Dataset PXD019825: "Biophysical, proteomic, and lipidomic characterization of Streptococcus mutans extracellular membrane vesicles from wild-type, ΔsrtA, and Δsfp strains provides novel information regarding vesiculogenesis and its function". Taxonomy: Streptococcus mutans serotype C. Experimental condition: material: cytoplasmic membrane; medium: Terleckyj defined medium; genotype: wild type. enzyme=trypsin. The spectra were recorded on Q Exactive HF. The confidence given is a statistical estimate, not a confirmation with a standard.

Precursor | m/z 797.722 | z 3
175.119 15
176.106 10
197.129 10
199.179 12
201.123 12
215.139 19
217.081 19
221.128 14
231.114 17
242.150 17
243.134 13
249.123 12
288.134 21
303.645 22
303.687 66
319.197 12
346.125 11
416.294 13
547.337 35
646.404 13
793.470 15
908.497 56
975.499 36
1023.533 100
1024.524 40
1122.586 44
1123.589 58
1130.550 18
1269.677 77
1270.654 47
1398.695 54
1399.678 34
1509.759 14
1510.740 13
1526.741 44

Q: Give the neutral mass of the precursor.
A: Neutral mass: 2390.144 Da; formula: (m/z − 1.00728) × 3.

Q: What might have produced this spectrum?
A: GTFTESEIQEFVDDFVMKLR (prob. 99%)

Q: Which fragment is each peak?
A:
- 175.119: y1
- 215.139: int. EI-CO
- 217.081: int. ES
- 221.128: int. TF-CO
- 231.114: int. VM
- 242.150: int. IQ
- 243.134: int. EI
- 249.123: int. TF
- 288.134: b3-H2O
- 346.125: int. ESE
- 416.294: y3
- 547.337: y4
- 646.404: y5
- 793.470: y6
- 908.497: y7
- 1023.533: y8
- 1122.586: y9
- 1123.589: y9 isotope
- 1269.677: y10
- 1398.695: y11
- 1509.759: y12-NH3
- 1526.741: y12